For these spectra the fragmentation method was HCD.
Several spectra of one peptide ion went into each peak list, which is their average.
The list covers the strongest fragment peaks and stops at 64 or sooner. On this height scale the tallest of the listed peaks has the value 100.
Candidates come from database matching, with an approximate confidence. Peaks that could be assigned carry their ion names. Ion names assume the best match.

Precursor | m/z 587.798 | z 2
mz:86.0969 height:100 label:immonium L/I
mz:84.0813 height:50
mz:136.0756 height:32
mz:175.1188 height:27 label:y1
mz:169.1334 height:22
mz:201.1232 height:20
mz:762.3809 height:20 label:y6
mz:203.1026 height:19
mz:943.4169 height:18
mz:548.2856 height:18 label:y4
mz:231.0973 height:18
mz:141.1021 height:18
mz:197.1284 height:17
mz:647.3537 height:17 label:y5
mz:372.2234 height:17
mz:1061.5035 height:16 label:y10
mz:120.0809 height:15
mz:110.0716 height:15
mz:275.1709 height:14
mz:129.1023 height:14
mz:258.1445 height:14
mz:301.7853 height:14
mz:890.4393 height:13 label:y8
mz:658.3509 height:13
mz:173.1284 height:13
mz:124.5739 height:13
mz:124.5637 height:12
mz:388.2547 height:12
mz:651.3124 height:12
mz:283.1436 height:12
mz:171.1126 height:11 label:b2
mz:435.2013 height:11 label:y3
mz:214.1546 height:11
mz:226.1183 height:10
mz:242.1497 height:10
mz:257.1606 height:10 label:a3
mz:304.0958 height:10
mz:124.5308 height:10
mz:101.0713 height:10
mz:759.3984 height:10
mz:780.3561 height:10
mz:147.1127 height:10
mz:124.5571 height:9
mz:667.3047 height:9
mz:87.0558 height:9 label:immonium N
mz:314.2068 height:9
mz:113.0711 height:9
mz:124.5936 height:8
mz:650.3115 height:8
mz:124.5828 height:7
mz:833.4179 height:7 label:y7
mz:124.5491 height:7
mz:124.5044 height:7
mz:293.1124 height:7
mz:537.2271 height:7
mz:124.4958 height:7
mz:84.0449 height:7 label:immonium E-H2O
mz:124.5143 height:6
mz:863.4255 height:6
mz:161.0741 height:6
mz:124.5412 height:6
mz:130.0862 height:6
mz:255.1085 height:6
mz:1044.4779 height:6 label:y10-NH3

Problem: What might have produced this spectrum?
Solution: IGNGADVLMER
Assignment confidence: very high
Other contenders: n/a

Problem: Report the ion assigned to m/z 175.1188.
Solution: At m/z 175.1188 the ion is y1, which denotes the last residue (R), charge 1+.

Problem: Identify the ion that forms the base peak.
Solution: The peak at m/z 86.0969 is the ion immonium L/I, which here means the immonium ion of leucine or isoleucine.

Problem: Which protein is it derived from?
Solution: Phosphoglycolate phosphatase (gph, P32662), residues 50 to 60.

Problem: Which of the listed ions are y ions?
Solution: y1, y3, y4, y5, y6, y7, y8 and y10.